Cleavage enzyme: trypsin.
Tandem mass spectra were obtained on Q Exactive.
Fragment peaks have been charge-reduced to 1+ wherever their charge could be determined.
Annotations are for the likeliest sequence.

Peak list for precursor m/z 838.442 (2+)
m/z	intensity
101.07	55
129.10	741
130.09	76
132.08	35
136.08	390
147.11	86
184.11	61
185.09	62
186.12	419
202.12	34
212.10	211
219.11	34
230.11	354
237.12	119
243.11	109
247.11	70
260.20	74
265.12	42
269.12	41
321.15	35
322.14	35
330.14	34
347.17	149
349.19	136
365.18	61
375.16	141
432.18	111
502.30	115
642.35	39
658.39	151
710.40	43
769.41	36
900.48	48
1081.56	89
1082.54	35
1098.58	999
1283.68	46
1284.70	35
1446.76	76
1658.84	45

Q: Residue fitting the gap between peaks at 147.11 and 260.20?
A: The spacing of 113.09 matches leucine or isoleucine (L/I), whose residue mass is 113.08.

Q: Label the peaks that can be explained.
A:
1098.58 y10+
129.10 y1-H2O+
186.12 int. GK
136.08 immonium Y
230.11 b3+
212.10 b3-H2O+
658.39 y6+
375.16 b4-H2O+
349.19 int. YGK
237.12 int. TY-CO
502.30 y4+
432.18 b5-H2O+
243.11 int. NQ
1081.56 y10-NH3+
147.11 y1+
130.09 y1-NH3+
1446.76 y13+
260.20 y2+
247.11 int. TY-H2O
101.07 a2+
900.48 y8+
265.12 int. TY
642.35 y12++
769.41 y7-NH3+
322.14 int. TYG
202.12 a3+

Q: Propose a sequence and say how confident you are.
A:
#1 GATYGKPTNQGVNQLK 99%

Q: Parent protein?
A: Ribosomal protein L15 (DASC09_018760, A0AAV5QIP2, Saccharomycopsis crataegensis), residues 78 to 93.

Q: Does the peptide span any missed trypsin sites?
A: None present.

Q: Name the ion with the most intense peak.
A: m/z 1098.58 is assigned as y10+, that is, the last 10 residues (PTNQGVNQLK), charge 1+.

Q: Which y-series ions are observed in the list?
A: y1, y2, y4, y6, y8, y10, y12 and y13.